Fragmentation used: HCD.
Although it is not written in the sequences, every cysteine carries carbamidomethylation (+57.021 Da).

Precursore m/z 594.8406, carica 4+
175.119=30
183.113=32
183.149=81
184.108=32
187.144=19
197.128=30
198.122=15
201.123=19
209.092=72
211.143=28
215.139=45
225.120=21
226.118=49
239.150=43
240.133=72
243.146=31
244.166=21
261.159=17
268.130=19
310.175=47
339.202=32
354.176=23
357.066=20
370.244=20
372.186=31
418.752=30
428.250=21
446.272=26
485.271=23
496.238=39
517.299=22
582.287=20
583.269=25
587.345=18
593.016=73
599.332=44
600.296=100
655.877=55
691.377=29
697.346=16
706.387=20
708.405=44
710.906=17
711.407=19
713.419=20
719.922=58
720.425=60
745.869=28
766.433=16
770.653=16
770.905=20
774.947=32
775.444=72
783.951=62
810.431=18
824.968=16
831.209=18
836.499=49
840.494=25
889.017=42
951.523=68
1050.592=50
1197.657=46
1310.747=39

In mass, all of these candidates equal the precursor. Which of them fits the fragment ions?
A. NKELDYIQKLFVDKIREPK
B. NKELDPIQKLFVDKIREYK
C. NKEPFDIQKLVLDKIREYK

B, NKELDPIQKLFVDKIREYK. In terms of matched b and y ions, the counts are 7 for A, 21 for B and 8 for C.

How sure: 90%
Ions assigned: 310.175 y2; 708.405 y5; 836.499 y6; 418.752 y6²⁺; 951.523 y7; 1050.592 y8; 1197.657 y9; 599.332 y9²⁺; 1310.747 y10; 655.877 y10²⁺; 719.922 y11²⁺; 783.951 y12²⁺; 840.494 y13²⁺; 889.017 y14²⁺; 593.016 y14³⁺; 243.146 b2; 372.186 b3; 485.271 b4; 600.296 b5; 697.346 b6; 810.431 b7; 691.377 y5-NH3; 711.407 y11-NH3²⁺; 774.947 y12-H2O²⁺; 775.444 y12-NH3²⁺; 226.118 b2-NH3; 354.176 b3-H2O; 582.287 b5-H2O; 583.269 b5-NH3; 183.149 int(PI-CO); 211.143 int(PI); 261.159 int(LF); 339.202 int(PIQ); 370.244 int(IQK); 720.425 y11²⁺ isotope